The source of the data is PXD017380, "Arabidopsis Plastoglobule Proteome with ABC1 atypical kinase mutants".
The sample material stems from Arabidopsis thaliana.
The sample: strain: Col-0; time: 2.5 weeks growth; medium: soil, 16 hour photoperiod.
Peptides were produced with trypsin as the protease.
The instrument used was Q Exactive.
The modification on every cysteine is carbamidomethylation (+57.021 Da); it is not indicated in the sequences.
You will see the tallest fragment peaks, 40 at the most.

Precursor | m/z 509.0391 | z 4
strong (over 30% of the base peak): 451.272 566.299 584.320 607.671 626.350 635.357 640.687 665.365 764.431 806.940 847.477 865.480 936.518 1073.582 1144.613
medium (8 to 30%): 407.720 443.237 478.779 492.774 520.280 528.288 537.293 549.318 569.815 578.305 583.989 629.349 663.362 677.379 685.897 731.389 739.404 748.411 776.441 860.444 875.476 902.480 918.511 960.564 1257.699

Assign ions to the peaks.
936.518 -> y8+; 865.480 -> y7+; 566.299 -> y4+; 626.350 -> b12-H2O++; 451.272 -> y3+; 665.365 -> y5+; 635.357 -> b12++; 806.940 -> y14++; 607.671 -> y16+++; 764.431 -> y6+; 1073.582 -> y9+; 640.687 -> y17+++; 1144.613 -> y10+; 584.320 -> y15+++ 13C; 847.477 -> y7-H2O+; 537.293 -> y9++; 677.379 -> y12-NH3++; 528.288 -> b15+++; 549.318 -> b10++; 663.362 -> b6+; 960.564 -> b9+; 583.989 -> y15+++; 1257.699 -> y11+; 776.441 -> b7+; 875.476 -> y15++; 902.480 -> y16-NH3++; 685.897 -> y12++; 629.349 -> y11++; 918.511 -> y8-H2O+

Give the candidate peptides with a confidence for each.
IVAHNQLLAHATVVDLYR, 0.99